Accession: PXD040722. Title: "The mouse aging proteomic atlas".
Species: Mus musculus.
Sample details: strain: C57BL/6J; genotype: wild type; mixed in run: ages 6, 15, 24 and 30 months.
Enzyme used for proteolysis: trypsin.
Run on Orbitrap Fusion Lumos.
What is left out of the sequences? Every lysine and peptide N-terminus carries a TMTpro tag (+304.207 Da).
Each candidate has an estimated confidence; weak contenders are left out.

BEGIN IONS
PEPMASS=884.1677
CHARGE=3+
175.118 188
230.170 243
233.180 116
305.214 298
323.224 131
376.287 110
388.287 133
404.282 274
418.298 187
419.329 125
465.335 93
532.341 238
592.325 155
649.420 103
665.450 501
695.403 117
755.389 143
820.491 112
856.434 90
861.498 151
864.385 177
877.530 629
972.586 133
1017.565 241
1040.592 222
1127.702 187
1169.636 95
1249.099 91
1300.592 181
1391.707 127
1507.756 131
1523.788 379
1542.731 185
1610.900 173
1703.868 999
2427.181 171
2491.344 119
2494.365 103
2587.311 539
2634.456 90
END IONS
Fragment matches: -
Top hit: unidentified
Neutral mass: 2649.481 Da